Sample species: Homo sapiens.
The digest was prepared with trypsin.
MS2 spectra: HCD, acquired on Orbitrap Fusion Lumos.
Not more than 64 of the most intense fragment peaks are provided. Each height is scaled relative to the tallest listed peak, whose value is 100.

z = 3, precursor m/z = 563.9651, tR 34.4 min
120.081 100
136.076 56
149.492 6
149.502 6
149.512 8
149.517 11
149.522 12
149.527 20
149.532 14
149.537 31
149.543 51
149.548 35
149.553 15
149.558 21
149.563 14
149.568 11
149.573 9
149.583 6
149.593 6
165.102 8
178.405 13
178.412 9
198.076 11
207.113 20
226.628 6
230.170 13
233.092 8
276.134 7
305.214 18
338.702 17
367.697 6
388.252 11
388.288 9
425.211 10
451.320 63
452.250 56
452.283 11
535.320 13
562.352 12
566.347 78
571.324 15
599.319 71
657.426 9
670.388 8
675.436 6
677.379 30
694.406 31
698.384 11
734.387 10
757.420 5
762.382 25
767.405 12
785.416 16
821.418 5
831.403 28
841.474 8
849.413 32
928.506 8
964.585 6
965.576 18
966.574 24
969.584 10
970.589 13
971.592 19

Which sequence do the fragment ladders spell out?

A precursor at m/z 563.9651 with charge 3+ means a neutral mass of 1688.873 Da.

y series, read from the C-terminus, starting from water plus a proton (19.018):
y1 451.320: +432.302 = K(+304.21)
y2 566.347: +115.027 = D
y3 694.406: +128.059 = Q
y4 841.474: +147.068 = F
y5 928.506: +87.032 = S
Last y ion to whole peptide (MH+): 761.37 = a gap, not read here

b ladder from the N-terminus, baseline proton = 1.007:
b1 452.250: +451.243 = M(+15.99) with the terminal +304.21
b2 599.319: +147.069 = F
b3 762.382: +163.063 = Y
b4 849.413: +87.031 = S

So the match is [+304.2071]-M[+15.9949]FYSFQDK[+304.2071], and its mass works out to 1688.873 Da.

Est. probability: 99%
Peak identities: 120.08 [imm F], 136.08 [imm Y], 276.13 [int FQ], 305.21 [whole tag], 338.70 [y(3)-18^2+], 451.32 [y(1)], 452.25 [b(1)], 535.32 [b(2)-64], 566.35 [y(2)], 571.32 [a(2)], 599.32 [b(2)], 677.38 [y(3)-17], 694.41 [y(3)], 698.38 [b(3)-64], 734.39 [a(3)], 762.38 [b(3)], 785.42 [b(4)-64], 821.42 [a(4)], 831.40 [b(4)-18], 841.47 [y(4)], 849.41 [b(4)], 928.51 [y(5)]